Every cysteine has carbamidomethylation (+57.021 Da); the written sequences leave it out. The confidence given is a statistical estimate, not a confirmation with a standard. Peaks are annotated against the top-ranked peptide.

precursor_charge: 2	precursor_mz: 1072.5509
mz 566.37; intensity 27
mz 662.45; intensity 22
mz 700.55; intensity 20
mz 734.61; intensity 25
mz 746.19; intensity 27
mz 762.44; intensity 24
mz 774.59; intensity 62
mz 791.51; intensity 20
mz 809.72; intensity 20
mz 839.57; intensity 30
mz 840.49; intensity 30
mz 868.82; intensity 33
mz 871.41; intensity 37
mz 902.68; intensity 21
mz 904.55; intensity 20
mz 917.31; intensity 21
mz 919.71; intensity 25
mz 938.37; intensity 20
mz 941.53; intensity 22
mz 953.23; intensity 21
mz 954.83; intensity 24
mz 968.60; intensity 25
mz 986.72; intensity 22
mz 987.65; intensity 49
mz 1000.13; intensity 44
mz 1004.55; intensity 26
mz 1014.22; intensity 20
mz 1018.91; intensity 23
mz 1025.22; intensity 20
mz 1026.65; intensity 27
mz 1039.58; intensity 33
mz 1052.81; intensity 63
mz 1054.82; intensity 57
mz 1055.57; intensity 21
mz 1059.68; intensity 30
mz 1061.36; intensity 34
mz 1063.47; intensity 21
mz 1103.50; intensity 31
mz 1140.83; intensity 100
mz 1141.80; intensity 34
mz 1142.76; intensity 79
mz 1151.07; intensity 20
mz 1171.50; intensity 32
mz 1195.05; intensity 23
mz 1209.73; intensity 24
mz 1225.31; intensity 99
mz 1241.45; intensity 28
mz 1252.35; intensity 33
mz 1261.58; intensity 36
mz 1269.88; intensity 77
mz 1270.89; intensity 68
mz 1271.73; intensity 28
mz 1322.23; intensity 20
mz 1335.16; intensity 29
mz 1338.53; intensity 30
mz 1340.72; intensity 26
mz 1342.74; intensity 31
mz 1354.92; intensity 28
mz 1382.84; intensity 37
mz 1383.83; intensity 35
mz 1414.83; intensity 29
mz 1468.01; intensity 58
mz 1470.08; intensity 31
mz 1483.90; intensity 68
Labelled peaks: 774.59 y7, 1140.83 y11, 1269.88 y12 +E, 1382.84 y13 +L, 762.44 b7, 1004.55 b9 +LE, 1483.90 y14 or b14, 1141.80 y11 M+1, 1270.89 y12 M+1, 1383.83 y13 M+1
Candidates:
* ANCIDSTLEAPVVIASELNK [0.90]
Modifications: only the fixed ones | Elemental formula: C91H154N24O33S | Theoretical neutral mass: 2143.0831 Da | Error: +1.9 ppm | Matched intensity: 24% | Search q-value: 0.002 | Source protein: rRNA 2'-O-methyltransferase fibrillarin (LINF_360038800, A0A6L0Y2A2) | Protein positions: 179-198 | Organism: Leishmania infantum | Measured neutral mass: 2143.087 Da

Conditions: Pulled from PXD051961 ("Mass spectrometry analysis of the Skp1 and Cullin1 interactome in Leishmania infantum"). Taxon: Leishmania infantum. Sample details: material: promastigote cells; genotype: 3xmyc-mCherry::SKP1 tagged; treatment: anti-myc pull-down, bait SKP1; extract: anti-myc immunoprecipitate, on-bead tryptic digest. The proteins had been digested by trypsin. Fragmentation was carried out by CID, with LTQ Orbitrap Velos as the instrument. Fragment tolerance: 0.5 m/z.